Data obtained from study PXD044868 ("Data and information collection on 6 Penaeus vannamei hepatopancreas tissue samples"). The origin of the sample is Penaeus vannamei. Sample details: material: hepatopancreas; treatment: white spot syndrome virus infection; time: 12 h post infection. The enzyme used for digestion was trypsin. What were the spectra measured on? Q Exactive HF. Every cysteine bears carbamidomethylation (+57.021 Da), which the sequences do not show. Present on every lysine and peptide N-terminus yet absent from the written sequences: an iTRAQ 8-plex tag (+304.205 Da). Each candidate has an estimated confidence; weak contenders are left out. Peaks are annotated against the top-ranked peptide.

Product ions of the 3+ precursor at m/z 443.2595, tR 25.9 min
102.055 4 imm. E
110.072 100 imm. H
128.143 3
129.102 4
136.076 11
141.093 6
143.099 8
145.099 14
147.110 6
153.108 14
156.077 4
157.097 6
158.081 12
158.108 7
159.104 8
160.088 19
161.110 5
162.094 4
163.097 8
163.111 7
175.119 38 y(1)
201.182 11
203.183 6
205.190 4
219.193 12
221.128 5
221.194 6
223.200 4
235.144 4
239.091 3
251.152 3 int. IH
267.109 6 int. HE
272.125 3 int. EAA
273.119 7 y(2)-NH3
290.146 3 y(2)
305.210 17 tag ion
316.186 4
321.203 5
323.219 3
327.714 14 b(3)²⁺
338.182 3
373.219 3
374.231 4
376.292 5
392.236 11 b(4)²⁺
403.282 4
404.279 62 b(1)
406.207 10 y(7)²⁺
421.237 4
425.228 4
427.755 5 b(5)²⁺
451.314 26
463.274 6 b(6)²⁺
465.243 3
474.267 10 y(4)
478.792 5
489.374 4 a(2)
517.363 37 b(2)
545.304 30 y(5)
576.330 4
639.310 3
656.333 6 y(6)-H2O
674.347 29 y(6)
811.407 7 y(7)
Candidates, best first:
  VIHEAAIDR	99%
Chemical formula: C51[13C]7H98N17[15N]O17
Calculated monoisotopic mass: 1326.7563 Da
Mass error: +0.3 ppm
Matched intensity: 59%
Cleavages seen: 8 of 8
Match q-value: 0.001
Protein match: Methionine aminopeptidase (C7M84_014813, A0A423SSE3)
Precursor neutral mass: 1326.757 Da
Residues whose order the peaks leave open: none